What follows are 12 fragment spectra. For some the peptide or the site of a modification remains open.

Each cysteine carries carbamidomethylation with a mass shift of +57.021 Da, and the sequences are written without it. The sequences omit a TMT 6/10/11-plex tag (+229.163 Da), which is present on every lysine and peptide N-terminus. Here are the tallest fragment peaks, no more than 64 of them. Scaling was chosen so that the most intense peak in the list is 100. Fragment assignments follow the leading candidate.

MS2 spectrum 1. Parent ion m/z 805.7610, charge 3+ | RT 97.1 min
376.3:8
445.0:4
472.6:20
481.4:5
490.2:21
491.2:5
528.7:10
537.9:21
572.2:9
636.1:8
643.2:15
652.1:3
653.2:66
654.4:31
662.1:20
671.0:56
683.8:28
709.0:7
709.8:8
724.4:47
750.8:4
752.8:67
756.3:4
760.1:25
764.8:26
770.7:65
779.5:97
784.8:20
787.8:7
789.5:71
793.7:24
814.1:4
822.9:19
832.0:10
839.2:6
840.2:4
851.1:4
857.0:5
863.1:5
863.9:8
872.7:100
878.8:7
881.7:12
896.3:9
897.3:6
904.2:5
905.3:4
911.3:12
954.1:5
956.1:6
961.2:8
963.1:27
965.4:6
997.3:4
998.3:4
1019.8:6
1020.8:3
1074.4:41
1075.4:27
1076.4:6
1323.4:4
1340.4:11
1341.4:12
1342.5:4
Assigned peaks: 376.3 [y1], 490.2 [y2], 491.2 [y2 M+1], 528.7 [b10-H2O(2+)], 537.9 [b10(2+)], 572.2 [b4], 653.2 [y3], 654.4 [y3 M+1], 671.0 [y10(2+)], 750.8 [b14-H2O(2+)], 760.1 [b14(2+)], 779.5 [b15-H2O(2+)], 822.9 [b16-H2O(2+)], 832.0 [b16(2+)], 839.2 [y5], 872.7 [b17-H2O(2+)], 881.7 [b17(2+)], 896.3 [y6], 897.3 [y6 M+1], 904.2 [b8], 954.1 [b18-H2O(2+)], 961.2 [b9], 963.1 [b18(2+)], 997.3 [y7], 1019.8 [b19(2+)], 1074.4 [b10], 1075.4 [b10 M+1], 1340.4 [y10]
Candidate sequences:
* GVSVSSGTGLPDMTGSVYNK picked at isotope +1	0.99

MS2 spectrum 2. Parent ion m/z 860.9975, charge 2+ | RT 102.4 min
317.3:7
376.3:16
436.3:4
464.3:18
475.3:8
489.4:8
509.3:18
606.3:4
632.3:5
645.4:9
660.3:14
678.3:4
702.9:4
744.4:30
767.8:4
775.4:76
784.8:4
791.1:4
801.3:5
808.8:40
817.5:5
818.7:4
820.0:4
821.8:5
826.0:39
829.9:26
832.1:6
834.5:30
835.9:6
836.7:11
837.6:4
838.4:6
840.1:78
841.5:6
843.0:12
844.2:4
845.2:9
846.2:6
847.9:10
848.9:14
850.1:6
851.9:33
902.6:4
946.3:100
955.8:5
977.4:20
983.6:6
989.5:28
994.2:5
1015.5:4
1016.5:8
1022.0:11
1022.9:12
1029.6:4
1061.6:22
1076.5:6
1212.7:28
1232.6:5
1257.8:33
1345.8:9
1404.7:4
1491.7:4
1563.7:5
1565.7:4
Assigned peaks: 317.3 [b1], 376.3 [y1], 436.3 [a2], 464.3 [b2], 489.4 [y2], 632.3 [a4], 645.4 [y4], 660.3 [b4], 702.9 [y11(2+)], 744.4 [y5], 775.4 [b5], 841.5 [y6-H2O], 845.2 [b6-NH3], 846.2 [b6-NH3 M+1], 851.9 [precursor-H2O(2+)], 946.3 [y7], 977.4 [b7], 1061.6 [y8], 1076.5 [b8], 1232.6 [b10], 1257.8 [y10], 1345.8 [b11], 1404.7 [y11]
Candidate sequences:
* SFPVN[Deamidated]SDVGVLK	0.99

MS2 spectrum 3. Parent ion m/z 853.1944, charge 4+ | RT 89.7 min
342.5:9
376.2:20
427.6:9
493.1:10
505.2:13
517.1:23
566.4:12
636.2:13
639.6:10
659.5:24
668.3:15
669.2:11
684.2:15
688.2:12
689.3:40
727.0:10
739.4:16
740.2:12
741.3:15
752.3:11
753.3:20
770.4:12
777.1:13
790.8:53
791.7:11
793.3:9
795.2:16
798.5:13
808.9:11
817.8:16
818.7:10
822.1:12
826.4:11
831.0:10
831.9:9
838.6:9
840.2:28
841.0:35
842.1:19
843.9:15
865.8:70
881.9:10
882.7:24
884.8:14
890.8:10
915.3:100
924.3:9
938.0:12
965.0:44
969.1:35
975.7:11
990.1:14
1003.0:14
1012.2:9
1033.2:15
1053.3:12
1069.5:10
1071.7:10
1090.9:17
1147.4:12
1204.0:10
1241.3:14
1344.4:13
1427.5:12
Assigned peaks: 376.2 [y1], 505.2 [y2], 668.3 [y3], 689.3 [y16(3+)], 739.4 [y4], 741.3 [b13(2+)], 753.3 [b7-H2O or y11(2+)], 790.8 [b14(2+)], 865.8 [y13(2+)], 915.3 [y14(2+)], 965.0 [y15(2+)], 1090.9 [y17(2+)], 1147.4 [y18(2+)], 1204.0 [y19(2+)]
Candidate sequences:
* AALAGGTTMIIDHVVPEPESSLTEAYEK, carrying a sodium ion in place of a proton (+21.982 Da) at an undetermined site	0.90

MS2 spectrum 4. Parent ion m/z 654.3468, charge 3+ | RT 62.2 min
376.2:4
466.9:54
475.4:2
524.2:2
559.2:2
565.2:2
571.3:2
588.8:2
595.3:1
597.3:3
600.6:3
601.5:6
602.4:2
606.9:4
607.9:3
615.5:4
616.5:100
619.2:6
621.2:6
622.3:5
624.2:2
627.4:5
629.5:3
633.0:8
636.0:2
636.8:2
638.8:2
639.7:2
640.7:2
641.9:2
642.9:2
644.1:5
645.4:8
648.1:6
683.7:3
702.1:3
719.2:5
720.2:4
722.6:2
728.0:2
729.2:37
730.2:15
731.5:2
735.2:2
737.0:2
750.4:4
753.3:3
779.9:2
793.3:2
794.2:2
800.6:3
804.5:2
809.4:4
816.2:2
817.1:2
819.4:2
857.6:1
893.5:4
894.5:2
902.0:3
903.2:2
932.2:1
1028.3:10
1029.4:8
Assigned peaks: 466.9 [y8(2+)], 616.5 [y11(2+)], 621.2 [b10(2+)], 719.2 [y6], 729.2 [b5], 730.2 [b5 M+1], 809.4 [y15(2+)], 1028.3 [b8]
Candidate sequences:
* LALSDSPDGRPGGFWR picked at isotope +1	0.98

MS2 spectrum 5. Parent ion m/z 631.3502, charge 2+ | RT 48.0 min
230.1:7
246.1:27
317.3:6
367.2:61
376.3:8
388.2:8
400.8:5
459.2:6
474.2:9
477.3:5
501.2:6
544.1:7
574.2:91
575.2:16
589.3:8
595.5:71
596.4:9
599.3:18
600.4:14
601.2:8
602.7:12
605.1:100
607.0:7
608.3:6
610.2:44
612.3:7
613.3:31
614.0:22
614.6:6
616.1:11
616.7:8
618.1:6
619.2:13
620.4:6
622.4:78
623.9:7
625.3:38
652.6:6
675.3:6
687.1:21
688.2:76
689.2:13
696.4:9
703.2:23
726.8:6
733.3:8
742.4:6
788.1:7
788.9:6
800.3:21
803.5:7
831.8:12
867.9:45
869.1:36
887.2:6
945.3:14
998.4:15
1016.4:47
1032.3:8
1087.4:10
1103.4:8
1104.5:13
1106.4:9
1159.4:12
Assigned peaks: 246.1 [y2], 317.3 [b1], 388.2 [b2], 459.2 [b3], 574.2 [b4], 622.4 [precursor-H2O(2+)], 687.1 [b5], 688.2 [y6], 689.2 [y6 M+1], 800.3 [b6], 887.2 [b7], 945.3 [y9], 998.4 [b8-H2O], 1016.4 [b8], 1087.4 [b9]
Candidate sequences:
* SAADLISQ[Deamidated]AR	0.99

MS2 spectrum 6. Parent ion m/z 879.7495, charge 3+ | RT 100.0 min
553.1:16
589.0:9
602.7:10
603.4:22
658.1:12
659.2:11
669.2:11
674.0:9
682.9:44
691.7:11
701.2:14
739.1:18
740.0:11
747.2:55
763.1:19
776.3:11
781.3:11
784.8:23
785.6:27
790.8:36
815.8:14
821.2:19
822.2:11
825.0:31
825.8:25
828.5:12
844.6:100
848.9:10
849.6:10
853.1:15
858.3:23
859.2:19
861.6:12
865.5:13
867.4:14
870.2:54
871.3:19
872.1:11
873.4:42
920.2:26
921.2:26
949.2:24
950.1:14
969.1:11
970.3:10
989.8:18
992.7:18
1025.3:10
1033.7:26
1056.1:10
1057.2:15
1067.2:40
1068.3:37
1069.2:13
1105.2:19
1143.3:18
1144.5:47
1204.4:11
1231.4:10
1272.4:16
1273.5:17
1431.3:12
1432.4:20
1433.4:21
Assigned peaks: 553.1 [y4], 602.7 [b8(2+)], 658.1 [b4], 682.9 [b9(2+)], 739.1 [y6], 740.0 [y6 M+1], 747.2 [b10(2+)], 781.3 [b11-H2O(2+)], 784.8 [y13(2+)], 790.8 [b11(2+)], 821.2 [b5], 822.2 [b5 M+1], 858.3 [y14(2+)], 870.2 [y7], 871.3 [y7 M+1], 920.2 [b6], 969.1 [y8], 1067.2 [b7], 1143.3 [y10], 1204.4 [b8], 1431.3 [y12]
Candidate sequences:
* TTPEYVFHCQSSVMSVCFAR picked at isotope +2	0.98

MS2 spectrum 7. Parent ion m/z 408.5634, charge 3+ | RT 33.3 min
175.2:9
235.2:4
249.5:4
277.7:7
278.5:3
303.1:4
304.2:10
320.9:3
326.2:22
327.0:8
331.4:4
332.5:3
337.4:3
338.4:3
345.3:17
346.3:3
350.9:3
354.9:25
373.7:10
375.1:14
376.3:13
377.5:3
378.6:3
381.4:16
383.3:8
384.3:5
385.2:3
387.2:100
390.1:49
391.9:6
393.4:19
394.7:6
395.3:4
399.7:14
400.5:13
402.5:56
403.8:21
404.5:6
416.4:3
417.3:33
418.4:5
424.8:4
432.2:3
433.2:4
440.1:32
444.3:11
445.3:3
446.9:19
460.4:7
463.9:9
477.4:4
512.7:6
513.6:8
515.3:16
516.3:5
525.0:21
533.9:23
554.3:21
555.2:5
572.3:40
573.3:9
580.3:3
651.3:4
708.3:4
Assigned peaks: 175.2 [y1], 304.2 [y2], 326.2 [y5(2+) or b5-H2O(2+)], 345.3 [b1], 354.9 [y6(2+)], 390.1 [y7(2+)], 402.5 [precursor-H2O(3+)], 403.8 [b6(2+)], 417.3 [y3], 418.4 [y3 M+1], 440.1 [y8(2+)], 444.3 [b2], 445.3 [b2 M+1], 460.4 [b7(2+)], 515.3 [b3], 516.3 [b3 M+1], 525.0 [b8(2+)], 554.3 [y4], 555.2 [y4 M+1], 572.3 [b4], 573.3 [b4 M+1], 708.3 [y6]
Candidate sequences:
* DVAGPHLER picked at isotope +1	0.99

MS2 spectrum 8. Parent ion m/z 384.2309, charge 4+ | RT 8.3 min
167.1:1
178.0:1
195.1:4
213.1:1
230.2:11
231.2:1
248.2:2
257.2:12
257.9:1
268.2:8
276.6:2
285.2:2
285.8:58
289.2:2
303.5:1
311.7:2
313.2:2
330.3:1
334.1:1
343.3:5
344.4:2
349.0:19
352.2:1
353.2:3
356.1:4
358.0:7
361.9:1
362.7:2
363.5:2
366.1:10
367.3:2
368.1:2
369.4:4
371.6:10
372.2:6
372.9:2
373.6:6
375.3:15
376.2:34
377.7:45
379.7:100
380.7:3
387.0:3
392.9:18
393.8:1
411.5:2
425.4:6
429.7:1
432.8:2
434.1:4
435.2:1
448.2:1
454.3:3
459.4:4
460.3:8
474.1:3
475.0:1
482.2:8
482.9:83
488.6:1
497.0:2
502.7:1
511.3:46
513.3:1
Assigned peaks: 257.2 [y2(2+)], 285.8 [y3(2+)], 343.3 [y4(2+)], 376.2 [y1], 379.7 [precursor-H2O(4+)], 392.9 [y5(2+)], 425.4 [b5(2+)], 482.9 [b6(2+)], 511.3 [b7(2+)]
Candidate sequences:
* RVHQVN[Deamidated]GHK	0.95

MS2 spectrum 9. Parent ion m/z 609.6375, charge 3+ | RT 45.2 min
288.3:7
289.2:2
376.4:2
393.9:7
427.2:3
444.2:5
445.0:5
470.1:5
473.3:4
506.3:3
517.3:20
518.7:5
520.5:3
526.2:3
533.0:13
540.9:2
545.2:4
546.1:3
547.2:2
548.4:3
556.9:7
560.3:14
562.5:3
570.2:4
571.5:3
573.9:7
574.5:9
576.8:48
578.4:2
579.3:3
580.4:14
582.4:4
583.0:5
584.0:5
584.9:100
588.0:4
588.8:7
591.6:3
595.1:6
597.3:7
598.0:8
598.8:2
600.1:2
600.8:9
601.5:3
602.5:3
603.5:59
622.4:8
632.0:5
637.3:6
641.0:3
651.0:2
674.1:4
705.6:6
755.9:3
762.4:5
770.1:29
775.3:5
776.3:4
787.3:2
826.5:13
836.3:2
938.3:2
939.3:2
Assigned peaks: 288.3 [y2], 545.2 [y4]
Candidate sequences:
* QGEGNATYTEEQLR picked at isotope +2	0.55
* QGEGN[Deamidated]ATYTEEQLR picked at isotope +1	0.20
Deamidation and a 13C precursor both add about 1 Da.

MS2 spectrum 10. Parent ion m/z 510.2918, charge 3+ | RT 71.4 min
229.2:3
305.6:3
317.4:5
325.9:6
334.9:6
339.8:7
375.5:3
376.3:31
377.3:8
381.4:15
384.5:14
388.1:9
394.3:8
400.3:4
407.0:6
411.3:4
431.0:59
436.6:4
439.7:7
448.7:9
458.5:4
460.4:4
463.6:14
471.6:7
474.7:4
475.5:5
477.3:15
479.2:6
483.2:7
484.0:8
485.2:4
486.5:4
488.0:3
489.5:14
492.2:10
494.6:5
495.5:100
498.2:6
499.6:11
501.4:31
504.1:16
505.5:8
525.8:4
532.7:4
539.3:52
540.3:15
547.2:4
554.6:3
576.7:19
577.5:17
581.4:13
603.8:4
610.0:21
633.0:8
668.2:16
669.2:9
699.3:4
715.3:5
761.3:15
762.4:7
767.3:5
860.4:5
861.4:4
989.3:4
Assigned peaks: 376.3 [y1], 377.3 [y1 M+1], 381.4 [b5(2+)], 384.5 [y4(2+)], 411.3 [b2-H2O], 431.0 [b6(2+)], 448.7 [y5(2+)], 495.5 [b7(2+)], 504.1 [precursor-H2O(3+)], 539.3 [y2], 540.3 [y2 M+1], 576.7 [b8(2+)], 668.2 [y3], 669.2 [y3 M+1], 761.3 [b5], 762.4 [b5 M+1], 767.3 [y4], 860.4 [b6], 989.3 [b7]
Candidate sequences:
* AQGFQVEYK picked at isotope +1	0.99

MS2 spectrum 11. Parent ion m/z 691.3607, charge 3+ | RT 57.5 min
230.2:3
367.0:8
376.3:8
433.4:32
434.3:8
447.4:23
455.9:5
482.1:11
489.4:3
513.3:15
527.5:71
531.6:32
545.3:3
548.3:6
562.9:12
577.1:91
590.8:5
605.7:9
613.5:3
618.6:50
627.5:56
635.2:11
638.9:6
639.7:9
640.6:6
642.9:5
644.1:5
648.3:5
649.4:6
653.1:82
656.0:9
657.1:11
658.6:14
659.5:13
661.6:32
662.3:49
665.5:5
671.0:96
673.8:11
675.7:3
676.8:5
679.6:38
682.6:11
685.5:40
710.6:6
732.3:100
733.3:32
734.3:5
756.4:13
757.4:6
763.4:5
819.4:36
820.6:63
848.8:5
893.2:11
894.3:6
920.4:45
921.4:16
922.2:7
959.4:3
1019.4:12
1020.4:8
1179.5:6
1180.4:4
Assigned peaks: 367.0 [y5(2+)], 376.3 [y1], 433.4 [y2], 434.3 [y2 M+1], 447.4 [b6(2+)], 527.5 [b7(2+)], 548.3 [y3], 577.1 [b8(2+)], 627.5 [b9(2+)], 635.2 [y4], 658.6 [y10(2+)], 671.0 [b10(2+)], 685.5 [precursor-H2O(3+)], 732.3 [y5], 733.3 [y5 M+1], 756.4 [b5], 757.4 [b5 M+1], 819.4 [y6], 820.6 [b13(2+)], 848.8 [b14(2+)], 920.4 [y7], 921.4 [y7 M+1], 1019.4 [y8], 1020.4 [y8 M+1], 1179.5 [y9], 1180.4 [y9 M+1]
Candidate sequences:
* PVCGLHCVTSPSDGK	0.99

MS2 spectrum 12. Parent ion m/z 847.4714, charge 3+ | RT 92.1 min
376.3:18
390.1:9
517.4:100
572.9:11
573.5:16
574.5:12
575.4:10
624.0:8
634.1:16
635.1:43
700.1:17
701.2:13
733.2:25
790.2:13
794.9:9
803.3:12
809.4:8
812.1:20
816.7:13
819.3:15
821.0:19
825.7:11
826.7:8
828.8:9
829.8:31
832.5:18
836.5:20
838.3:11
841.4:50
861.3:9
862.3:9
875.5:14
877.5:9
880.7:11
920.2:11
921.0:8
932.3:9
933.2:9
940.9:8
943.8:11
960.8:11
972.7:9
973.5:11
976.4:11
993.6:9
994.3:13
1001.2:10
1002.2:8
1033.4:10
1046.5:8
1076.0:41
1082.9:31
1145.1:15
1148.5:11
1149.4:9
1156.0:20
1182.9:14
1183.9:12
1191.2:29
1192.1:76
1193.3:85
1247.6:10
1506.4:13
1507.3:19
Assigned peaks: 376.3 [y1], 390.1 [b1], 517.4 [y5(2+)], 573.5 [b7(2+)], 624.0 [y7(2+)], 700.1 [b3], 733.2 [y2 or y9(2+)], 790.2 [y10(2+)], 861.3 [y3], 920.2 [y12(2+)], 932.3 [y4 or a5], 994.3 [y13(2+)], 1033.4 [y5], 1076.0 [y14(2+)], 1082.9 [b14(2+)], 1148.5 [y6], 1149.4 [y6 M+1], 1247.6 [y7], 1506.4 [b10]
Candidate sequences:
* CYFFLNAFVDTAQKK picked at isotope +1	0.99

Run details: organism=Mus musculus. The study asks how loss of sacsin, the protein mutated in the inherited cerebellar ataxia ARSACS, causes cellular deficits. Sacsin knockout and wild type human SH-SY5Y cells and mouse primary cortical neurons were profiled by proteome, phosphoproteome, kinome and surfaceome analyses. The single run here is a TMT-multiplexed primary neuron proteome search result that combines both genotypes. Cleaved with trypsin. Fragmentation mode: CID. Fragment masses are of low resolution, good to about 0.5 m/z.